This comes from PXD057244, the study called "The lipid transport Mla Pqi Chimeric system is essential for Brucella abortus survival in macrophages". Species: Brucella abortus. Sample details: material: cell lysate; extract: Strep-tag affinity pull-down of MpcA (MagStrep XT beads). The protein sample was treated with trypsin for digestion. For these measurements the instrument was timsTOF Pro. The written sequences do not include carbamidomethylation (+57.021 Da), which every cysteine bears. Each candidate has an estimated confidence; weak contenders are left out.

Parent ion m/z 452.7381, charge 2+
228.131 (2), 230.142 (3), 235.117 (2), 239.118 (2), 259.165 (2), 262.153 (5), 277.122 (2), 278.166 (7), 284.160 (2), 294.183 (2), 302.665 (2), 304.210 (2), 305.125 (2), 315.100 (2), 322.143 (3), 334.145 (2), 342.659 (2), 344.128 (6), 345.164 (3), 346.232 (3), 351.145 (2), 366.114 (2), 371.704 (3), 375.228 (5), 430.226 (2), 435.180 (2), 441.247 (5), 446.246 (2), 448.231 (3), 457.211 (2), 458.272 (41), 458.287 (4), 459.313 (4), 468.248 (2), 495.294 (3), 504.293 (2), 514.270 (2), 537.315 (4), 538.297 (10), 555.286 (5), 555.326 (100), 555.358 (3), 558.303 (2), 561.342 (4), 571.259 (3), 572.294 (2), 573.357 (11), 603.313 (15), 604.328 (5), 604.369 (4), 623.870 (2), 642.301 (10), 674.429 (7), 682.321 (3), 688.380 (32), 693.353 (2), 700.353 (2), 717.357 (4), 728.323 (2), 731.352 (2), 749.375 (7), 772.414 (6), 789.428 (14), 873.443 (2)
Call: YWPPVSR [0.90]
Calculated mass: 903.4603 Da | Intensity explained: 43% | Backbone bonds with an ion: 3 of 6 | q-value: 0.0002 | Protein match: Glycine dehydrogenase (decarboxylating) (gcvP, P62920) | Location: 905-911 | Observed mass: 903.462 Da
Annotation: 262.153 [y2], 278.166 [y5++], 284.160 [internal PVS], 294.183 [internal PPV], 441.247 [y4-NH3], 458.272 [y4], 537.315 [y5-H2O], 538.297 [y5-NH3], 555.326 [y5]